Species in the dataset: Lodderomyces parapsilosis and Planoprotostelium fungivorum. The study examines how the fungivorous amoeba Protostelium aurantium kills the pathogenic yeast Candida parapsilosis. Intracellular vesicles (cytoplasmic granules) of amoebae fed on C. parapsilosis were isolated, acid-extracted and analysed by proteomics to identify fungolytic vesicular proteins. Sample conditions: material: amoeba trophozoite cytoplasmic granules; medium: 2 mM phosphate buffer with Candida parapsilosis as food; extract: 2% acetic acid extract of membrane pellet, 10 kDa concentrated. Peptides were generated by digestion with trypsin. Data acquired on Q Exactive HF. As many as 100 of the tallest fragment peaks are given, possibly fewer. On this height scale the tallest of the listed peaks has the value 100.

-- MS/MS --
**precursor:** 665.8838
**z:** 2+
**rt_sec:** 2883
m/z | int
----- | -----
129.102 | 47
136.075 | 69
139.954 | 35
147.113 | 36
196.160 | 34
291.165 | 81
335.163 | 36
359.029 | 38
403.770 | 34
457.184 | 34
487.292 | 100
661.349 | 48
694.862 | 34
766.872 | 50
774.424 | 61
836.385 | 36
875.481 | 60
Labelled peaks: 147.113 -> y1 +K, 291.165 -> y3 +SG, 487.292 -> y5 +PV, 661.349 -> y7 +SS, 774.424 -> y8 +L, 875.481 -> y9 +T, 129.102 -> y1-H2O
Top hit: IGLTATLSSPVSGK
Certainty: 90%
Modifications: none; Elemental formula: C58H103N15O20; Theoretical neutral mass: 1329.7504 Da; Matched intensity: 52%; Cleavages seen: 6 of 13; Stretches of unproven order: I1-A5, P10-V11, S12-G13